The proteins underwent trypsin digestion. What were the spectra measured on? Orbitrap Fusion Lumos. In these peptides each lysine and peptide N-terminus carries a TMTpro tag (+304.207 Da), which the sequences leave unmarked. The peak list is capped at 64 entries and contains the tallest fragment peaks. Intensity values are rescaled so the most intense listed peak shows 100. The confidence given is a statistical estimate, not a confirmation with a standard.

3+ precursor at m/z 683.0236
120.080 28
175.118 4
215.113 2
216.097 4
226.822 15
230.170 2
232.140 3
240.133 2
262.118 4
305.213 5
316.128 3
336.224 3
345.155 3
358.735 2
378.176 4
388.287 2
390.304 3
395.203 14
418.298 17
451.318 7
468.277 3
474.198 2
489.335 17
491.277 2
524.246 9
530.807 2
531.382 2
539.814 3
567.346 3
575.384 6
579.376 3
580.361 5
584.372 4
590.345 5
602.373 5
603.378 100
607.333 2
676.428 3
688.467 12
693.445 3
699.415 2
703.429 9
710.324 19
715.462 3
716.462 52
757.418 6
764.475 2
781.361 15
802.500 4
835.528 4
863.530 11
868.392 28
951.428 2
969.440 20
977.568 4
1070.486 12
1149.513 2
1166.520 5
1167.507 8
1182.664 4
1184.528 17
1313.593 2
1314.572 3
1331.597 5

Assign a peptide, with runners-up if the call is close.
LANIFNTTSAWEYGR
P(correct): 99%

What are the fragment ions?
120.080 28 immonium F
175.118 4 y1
215.113 2 y2-NH3
216.097 4 int(NT)
226.822 15 none
230.170 2 none
232.140 3 y2
240.133 2 none
262.118 4 int(FN)
305.213 5 intact tag
316.128 3 int(WE)
336.224 3 none
345.155 3 int(SAW)
358.735 2 none
378.176 4 y3-NH3
388.287 2 none
390.304 3 a1
395.203 14 y3
418.298 17 b1
451.318 7 none
468.277 3 none
474.198 2 int(SAWE)
489.335 17 b2
491.277 2 none
524.246 9 y4
530.807 2 none
531.382 2 none
539.814 3 none
567.346 3 none
575.384 6 a3
579.376 3 none
580.361 5 none
584.372 4 none
590.345 5 none
602.373 5 none
603.378 100 b3
607.333 2 none
676.428 3 none
688.467 12 a4
693.445 3 none
699.415 2 none
703.429 9 none
710.324 19 y5
715.462 3 none
716.462 52 b4
757.418 6 none
764.475 2 none
781.361 15 y6
802.500 4 none
835.528 4 a5
863.530 11 b5
868.392 28 y7
951.428 2 y8-H2O
969.440 20 y8
977.568 4 b6
1070.486 12 y9
1149.513 2 none
1166.520 5 y10-H2O
1167.507 8 y10-NH3
1182.664 4 none
1184.528 17 y10
1313.593 2 y11-H2O
1314.572 3 y11-NH3
1331.597 5 y11